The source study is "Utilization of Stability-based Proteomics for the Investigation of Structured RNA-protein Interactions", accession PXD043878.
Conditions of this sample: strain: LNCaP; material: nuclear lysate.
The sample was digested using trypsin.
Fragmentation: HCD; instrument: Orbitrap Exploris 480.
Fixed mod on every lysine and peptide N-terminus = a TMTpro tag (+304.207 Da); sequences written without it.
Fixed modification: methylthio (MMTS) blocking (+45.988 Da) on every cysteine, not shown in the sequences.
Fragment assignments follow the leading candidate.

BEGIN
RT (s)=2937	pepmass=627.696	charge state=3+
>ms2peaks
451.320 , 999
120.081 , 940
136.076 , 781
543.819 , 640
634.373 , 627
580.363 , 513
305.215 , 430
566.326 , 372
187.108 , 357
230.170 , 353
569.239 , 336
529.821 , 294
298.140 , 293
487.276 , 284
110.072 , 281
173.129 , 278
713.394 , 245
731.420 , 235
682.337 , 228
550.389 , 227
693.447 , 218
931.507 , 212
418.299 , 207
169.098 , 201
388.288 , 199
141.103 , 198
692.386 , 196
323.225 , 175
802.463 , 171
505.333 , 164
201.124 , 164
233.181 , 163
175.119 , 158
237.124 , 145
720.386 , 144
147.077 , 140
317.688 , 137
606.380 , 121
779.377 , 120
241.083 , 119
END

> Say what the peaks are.
298.140: internal EPA, 305.215: intact tag, 418.299: b1, 451.320: y1, 505.333: b2, 550.389: y2, 606.380: a3, 634.373: b3, 731.420: b4, 802.463: b5, 931.507: b6

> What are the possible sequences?
LSEPAELTDAVK, 0.99

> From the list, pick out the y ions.
y1 and y2.